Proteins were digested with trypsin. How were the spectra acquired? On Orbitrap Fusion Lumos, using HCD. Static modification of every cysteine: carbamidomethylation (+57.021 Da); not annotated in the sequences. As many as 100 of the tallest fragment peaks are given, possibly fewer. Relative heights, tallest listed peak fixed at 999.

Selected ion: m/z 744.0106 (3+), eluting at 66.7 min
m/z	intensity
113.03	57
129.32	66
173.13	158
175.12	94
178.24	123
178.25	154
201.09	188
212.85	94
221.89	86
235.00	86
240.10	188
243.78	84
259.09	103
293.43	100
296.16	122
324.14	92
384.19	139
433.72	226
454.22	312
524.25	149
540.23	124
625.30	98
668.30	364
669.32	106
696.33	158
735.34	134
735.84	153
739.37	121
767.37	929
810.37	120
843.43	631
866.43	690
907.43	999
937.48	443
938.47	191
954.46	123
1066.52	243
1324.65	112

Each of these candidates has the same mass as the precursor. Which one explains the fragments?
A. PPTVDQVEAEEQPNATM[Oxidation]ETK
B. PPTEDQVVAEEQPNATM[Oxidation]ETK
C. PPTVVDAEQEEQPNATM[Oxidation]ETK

Option: B; peptide: PPTEDQVVAEEQPNATM[Oxidation]ETK. b and y ion matches: 10 for A, 13 for B and 9 for C.

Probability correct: 0.99
Peak assignments: 524.25 = y4, 625.30 = y5, 696.33 = y6, 810.37 = y7, 907.43 = y8, 454.22 = y8²⁺, 296.16 = b3, 540.23 = b5, 668.30 = b6, 767.37 = b7, 866.43 = b8, 937.48 = b9, 1066.52 = b10, 843.43 = y8-CH4SO, 739.37 = a7, 201.09 = AE internal, 259.09 = EE internal